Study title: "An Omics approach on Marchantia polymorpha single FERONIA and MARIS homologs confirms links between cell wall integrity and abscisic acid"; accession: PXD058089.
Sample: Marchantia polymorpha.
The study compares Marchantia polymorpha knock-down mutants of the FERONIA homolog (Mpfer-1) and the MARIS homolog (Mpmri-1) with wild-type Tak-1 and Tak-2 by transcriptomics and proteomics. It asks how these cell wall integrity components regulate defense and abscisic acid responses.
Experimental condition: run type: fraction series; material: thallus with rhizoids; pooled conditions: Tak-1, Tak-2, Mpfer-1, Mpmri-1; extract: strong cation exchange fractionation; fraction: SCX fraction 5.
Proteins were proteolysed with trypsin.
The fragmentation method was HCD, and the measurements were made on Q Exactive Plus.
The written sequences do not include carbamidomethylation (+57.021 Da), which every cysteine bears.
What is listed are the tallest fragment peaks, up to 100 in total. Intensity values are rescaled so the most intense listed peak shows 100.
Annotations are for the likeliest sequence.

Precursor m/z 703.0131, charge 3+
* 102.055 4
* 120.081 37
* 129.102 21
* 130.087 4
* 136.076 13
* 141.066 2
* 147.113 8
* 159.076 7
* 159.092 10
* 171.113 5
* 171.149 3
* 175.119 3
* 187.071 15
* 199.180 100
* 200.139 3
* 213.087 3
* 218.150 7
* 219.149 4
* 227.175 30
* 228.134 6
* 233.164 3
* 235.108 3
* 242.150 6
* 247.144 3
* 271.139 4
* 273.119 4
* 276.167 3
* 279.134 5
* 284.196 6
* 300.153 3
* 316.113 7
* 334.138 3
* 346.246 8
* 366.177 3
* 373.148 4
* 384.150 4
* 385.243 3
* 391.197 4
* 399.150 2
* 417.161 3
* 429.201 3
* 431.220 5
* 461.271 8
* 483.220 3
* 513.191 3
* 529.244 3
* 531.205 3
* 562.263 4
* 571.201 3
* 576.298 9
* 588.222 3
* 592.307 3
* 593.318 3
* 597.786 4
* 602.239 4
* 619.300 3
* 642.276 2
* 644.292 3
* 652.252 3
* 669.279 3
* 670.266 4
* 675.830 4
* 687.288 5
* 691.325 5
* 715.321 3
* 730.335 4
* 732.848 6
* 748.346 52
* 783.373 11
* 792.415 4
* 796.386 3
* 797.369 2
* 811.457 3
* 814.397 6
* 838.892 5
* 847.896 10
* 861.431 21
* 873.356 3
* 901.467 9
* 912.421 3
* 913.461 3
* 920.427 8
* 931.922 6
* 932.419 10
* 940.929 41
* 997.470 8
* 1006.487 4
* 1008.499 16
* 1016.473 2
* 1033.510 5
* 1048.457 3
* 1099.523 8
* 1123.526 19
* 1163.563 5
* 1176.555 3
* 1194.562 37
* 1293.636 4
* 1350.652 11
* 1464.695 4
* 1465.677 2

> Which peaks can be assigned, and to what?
{"147.113": "y1+", "218.150": "y2+", "346.246": "y3+", "461.271": "y4+", "576.298": "y5+", "691.325": "y6+", "748.346": "y7+", "861.431": "y8+", "431.220": "y8++", "1008.499": "y9+", "1123.526": "y10+", "562.263": "y10++", "1194.562": "y11+", "597.786": "y11++", "1293.636": "y12+", "1350.652": "y13+", "675.830": "y13++", "1464.695": "y14+", "732.848": "y14++", "783.373": "y15++", "847.896": "y16++", "912.421": "y17++", "940.929": "y18++", "997.470": "y19++", "227.175": "b2+", "284.196": "b3+", "814.397": "b8+", "913.461": "b9+", "1099.523": "b11+", "129.102": "y1-H2O+", "130.087": "y1-NH3+", "200.139": "y2-H2O+", "730.335": "y7-H2O+", "1176.555": "y11-H2O+", "838.892": "y16-H2O++", "931.922": "y18-H2O++", "932.419": "y18-NH3++", "796.386": "b8-H2O+", "797.369": "b8-NH3+", "199.180": "a2+", "159.076": "int(GE-CO)", "171.113": "int(LG)", "187.071": "int(GE)", "228.134": "int(GVA)", "271.139": "int(NGV)", "273.119": "int(TNG)", "300.153": "int(LGE)", "316.113": "int(GEE)", "334.138": "int(ADF)", "417.161": "int(GEET)", "429.201": "int(LGEE)", "102.055": "imm. E", "120.081": "imm. F"}

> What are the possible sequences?
  LLGEETNGVADFLGDDDKAK | secure

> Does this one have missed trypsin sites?
1 in total, after K18.

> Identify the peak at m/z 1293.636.
At m/z 1293.636 the ion is y12+, which denotes the last 12 residues (VADFLGDDDKAK), charge 1+.